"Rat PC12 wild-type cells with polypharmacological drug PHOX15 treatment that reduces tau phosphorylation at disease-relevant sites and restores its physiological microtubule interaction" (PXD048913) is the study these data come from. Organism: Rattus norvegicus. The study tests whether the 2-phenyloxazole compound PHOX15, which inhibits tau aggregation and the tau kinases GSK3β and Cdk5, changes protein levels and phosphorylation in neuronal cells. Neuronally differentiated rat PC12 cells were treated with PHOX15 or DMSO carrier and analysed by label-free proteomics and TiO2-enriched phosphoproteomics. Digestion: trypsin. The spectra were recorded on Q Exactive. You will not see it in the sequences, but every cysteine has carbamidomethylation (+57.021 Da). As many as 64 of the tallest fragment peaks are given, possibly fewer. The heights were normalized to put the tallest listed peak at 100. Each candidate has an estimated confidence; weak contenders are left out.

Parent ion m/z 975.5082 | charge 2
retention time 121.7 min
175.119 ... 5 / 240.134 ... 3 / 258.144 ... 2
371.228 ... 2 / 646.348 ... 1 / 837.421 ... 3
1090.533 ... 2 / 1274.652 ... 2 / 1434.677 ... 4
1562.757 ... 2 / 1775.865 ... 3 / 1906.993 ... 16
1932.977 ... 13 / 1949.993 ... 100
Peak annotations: 175.119: y1 +R | 837.421: y7 | 646.348: y11^2 | 258.144: b2 +(carb)-TI | 371.228: b3 +L | 1775.865: b15 | 1090.533: y9-17 | 1274.652: y11-17 | 1434.677: y12-17 | 1562.757: y13-17 | 240.134: b2-18 | 1949.993: prec
Best candidate: (carb)-TILQCALNRPAFFAER
How sure: weak, 40%